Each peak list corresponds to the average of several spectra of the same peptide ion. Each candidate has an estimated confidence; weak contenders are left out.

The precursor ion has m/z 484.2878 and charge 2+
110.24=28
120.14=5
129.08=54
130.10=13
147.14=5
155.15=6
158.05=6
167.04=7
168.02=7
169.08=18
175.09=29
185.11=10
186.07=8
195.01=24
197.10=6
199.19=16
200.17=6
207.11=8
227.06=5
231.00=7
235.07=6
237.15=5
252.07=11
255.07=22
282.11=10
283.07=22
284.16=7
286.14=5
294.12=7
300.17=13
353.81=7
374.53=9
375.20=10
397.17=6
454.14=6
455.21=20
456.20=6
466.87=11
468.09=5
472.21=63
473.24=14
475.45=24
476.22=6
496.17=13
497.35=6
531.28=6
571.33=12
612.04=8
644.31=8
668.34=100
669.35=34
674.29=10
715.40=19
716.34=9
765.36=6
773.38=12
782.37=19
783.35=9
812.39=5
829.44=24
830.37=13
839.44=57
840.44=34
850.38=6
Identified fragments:
668.34 y6
472.21 y4
839.44 y8
840.44 y8 M+1
669.35 y6 M+1
175.09 y1
475.45 precursor-18^2+
283.07 b3-17
455.21 y4-17
782.37 y7
169.08 b2-17
199.19 b4^2+
473.24 y4 M+1
300.17 b3
496.17 b5
571.33 y5
282.11 b3-18
375.20 y3
783.35 y7 M+1
186.07 b2
168.02 b2-18
454.14 y4-18
456.20 y4-17 M+1
397.17 b4
286.14 y5^2+
Matches: {"KGNPVPTVR": 0.99}
Formula: C42H74N14O12 | Monoisotopic mass: 966.5611 Da | Bonds covered: 7 of 8 | Residues the ladder does not order: T7-V8

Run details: Sampled organism(s): Zea mays. The peptide ions were fragmented by HCD. Fragment m/z values are accurate only to about 0.5.